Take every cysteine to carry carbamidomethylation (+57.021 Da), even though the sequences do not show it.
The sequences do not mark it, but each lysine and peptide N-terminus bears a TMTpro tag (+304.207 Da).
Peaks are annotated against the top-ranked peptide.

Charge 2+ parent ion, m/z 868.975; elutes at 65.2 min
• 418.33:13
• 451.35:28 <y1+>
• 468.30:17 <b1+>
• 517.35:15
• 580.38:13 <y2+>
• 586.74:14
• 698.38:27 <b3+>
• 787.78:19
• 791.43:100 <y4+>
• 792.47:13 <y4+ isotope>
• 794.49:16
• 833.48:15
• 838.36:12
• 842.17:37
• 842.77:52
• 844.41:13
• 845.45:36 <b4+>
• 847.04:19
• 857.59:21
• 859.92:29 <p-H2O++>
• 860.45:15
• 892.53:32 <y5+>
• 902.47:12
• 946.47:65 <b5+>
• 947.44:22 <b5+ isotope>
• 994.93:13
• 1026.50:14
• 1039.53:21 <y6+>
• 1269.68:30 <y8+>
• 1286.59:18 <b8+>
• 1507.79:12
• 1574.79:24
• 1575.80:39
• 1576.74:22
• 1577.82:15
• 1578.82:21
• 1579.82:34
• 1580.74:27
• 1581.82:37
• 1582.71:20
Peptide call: YTEFTPNEK
ID confidence: very strong
Formula: C67[13C]14H123N13[15N]4O24 | Monoisotopic mass: 1735.9278 Da | Explained intensity: 45% | Cleavages seen: 6 of 8 | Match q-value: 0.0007 | Neutral mass: 1735.935 Da

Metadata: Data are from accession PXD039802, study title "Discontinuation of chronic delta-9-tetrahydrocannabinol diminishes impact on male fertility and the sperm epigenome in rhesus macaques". The biological material was derived from Macaca mulatta. Sample conditions: run type: fraction series; material: seminal fluid; mixed conditions: pre-THC, moderate THC, heavy THC and post-discontinuation samples plus pooled reference. The digest was prepared with trypsin. Source instrument: Orbitrap Fusion. MS2 resolution: low (0.5 m/z tolerance).